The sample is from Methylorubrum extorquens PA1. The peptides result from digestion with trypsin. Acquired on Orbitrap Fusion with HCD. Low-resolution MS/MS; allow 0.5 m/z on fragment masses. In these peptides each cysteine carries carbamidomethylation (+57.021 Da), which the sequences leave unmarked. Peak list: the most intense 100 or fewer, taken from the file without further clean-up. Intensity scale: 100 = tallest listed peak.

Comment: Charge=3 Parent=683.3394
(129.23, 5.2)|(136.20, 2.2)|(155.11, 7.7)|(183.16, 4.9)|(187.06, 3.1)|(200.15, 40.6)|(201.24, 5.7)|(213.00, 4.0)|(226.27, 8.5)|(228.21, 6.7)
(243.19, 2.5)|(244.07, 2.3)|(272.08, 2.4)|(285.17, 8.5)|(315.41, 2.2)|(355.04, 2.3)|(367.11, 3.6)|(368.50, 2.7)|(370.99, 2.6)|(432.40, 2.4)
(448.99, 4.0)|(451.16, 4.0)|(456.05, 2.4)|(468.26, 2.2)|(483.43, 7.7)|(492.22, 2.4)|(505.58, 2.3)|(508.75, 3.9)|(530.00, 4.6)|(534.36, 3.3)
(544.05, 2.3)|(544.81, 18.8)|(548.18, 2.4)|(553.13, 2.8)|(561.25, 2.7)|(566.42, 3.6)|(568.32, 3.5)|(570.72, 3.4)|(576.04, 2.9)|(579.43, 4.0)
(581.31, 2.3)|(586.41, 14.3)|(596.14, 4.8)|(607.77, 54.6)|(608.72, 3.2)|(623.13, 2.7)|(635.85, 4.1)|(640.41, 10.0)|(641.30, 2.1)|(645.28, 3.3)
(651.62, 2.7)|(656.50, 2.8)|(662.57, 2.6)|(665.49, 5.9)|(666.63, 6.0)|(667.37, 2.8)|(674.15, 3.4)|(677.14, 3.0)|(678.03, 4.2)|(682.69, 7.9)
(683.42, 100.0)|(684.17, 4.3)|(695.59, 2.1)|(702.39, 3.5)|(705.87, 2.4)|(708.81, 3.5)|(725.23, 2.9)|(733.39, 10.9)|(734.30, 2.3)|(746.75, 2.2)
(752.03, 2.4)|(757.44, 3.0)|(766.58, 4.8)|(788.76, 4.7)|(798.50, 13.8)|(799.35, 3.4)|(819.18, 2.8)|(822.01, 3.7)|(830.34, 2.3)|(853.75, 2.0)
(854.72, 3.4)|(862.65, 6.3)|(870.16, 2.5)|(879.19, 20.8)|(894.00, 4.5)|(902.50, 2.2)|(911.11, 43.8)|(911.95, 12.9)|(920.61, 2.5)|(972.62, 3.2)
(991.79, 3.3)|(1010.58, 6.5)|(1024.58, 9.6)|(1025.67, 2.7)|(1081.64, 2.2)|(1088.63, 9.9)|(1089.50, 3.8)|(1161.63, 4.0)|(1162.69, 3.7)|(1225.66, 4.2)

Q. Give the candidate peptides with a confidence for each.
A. NIPQEQIHPAVM[+15.9949]IECPR
Conf.: high, 99%

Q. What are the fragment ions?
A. 200.15: a2 | 228.21: b2 | 272.08: y2 | 544.81: y9++ | 561.25: y4 | 607.77: y15+++ | 798.50: y13++ | 862.65: y14++ | 911.11: y15++ | 1088.63: y9 | 1089.50: y9 iso1 | 1225.66: y10

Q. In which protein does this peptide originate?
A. Protein-export protein SecB (secB, A0A1S1P824), residues 99 to 115.

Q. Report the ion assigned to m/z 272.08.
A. m/z 272.08 is labelled y2, which refers to the last 2 residues (PR), charge 1+.

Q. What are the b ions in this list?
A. b2.

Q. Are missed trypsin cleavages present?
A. Zero missed sites.